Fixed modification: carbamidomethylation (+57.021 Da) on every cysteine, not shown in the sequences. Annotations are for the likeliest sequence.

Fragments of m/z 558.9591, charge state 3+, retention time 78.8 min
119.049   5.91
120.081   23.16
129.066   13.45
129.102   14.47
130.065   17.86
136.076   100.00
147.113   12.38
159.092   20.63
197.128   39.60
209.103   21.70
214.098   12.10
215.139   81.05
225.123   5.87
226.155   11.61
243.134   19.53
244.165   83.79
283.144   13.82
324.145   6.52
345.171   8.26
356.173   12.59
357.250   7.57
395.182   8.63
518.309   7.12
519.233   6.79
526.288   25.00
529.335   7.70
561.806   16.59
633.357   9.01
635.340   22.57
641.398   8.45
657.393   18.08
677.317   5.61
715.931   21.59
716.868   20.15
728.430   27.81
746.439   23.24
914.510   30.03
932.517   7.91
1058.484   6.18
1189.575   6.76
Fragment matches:
* 147.113 = y1+
* 244.165 = y2+
* 357.250 = y3+
* 529.335 = y5+
* 657.393 = y7+
* 728.430 = y8+
* 914.510 = y9+
* 526.288 = y10++
* 561.806 = y11++
* 635.340 = y12++
* 716.868 = y13++
* 243.134 = b2+
* 129.102 = y1-H2O+
* 226.155 = y2-H2O+
* 225.123 = b2-H2O+
* 215.139 = a2+
* 129.066 = int AG
* 209.103 = int AH
* 324.145 = int HW
* 356.173 = int FAH
* 395.182 = int AHW
* 519.233 = int YFAH
* 120.081 = F immonium
* 136.076 = Y immonium
* 159.092 = W immonium
Plausible peptides:
#1 EIYFAHWAGATALPK: high
Modified residues: none | Chemical formula: C81H115N19O20 | Error: -0.7 ppm | Explained intensity: 76% | Bonds covered: 11 of 14 | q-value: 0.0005 | Neutral mass: 1673.855 Da | Order taken from the database: E1-I2, G9-A10, T11-A12

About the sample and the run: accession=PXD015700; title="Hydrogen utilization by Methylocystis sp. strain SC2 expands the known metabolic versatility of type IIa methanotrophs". Sample from Methylocystis hydrogenophila. The proteins underwent trypsin digestion. For these measurements the instrument was Q Exactive.